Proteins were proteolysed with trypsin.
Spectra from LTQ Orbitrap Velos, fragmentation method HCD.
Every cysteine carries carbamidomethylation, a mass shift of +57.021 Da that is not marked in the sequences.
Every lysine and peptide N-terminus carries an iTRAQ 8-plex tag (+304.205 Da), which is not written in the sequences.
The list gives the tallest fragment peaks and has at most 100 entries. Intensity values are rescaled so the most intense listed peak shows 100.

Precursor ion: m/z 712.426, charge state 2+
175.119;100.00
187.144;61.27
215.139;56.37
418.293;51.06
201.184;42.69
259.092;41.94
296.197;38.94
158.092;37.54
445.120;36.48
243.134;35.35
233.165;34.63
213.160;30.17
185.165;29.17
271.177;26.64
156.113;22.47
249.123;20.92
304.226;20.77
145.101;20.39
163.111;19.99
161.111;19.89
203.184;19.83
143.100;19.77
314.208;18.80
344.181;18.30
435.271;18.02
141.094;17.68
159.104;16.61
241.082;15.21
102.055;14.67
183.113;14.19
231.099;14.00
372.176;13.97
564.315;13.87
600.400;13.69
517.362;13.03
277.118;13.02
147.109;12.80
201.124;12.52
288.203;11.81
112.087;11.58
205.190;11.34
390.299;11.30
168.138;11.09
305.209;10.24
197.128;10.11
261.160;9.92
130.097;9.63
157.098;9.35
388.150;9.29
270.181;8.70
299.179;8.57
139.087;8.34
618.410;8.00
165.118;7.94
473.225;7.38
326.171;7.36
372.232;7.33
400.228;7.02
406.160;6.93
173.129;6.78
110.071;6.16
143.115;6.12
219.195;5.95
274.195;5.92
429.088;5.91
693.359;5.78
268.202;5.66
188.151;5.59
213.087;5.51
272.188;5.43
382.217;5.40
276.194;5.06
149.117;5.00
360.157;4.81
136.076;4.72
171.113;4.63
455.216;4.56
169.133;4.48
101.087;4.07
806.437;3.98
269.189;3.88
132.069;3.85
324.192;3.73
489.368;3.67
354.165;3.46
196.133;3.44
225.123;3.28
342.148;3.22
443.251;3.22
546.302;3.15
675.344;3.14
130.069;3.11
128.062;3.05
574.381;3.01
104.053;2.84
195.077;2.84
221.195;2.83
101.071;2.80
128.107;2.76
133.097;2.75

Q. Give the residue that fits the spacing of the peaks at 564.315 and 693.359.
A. They sit 129.044 apart, and that matches glutamate (E) (residue mass 129.043).

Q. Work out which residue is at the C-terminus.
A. R, arginine.

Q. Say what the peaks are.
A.
- y1, 175.12
- y2, 288.20
- y3, 435.27
- y4, 564.32
- y5, 693.36
- y6, 806.44
- b1, 418.29
- b2, 517.36
- b3, 618.41
- y1-NH3, 158.09
- y2-NH3, 271.18
- y4-H2O, 546.30
- y5-H2O, 675.34
- b3-H2O, 600.40
- a1, 390.30
- a2, 489.37
- internal VTL-H2O, 296.20
- internal VTL, 314.21
- internal TLE-H2O, 326.17
- internal TLE, 344.18
- internal LEE-H2O, 354.17
- internal LEE, 372.18
- internal EEF-H2O, 388.15
- internal EEF, 406.16
- internal VTLE, 443.25
- internal TLEE, 473.23
- E immonium, 102.06
- R-NH3 immonium, 112.09
- intact tag, 305.21

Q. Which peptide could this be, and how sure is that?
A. LVTLEEFLR
Conf.: secure, 99%

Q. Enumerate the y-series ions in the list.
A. y1, y2, y3, y4, y5 and y6.

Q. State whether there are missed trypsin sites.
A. Zero missed sites.

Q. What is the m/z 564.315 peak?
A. The ion y4 gives the peak at m/z 564.315; it corresponds to the last 4 residues (EFLR), charge 1+.

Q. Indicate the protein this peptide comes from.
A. Nucleobindin-2 (Nucb2, Q9JI85, Rattus norvegicus), residues 312 to 320.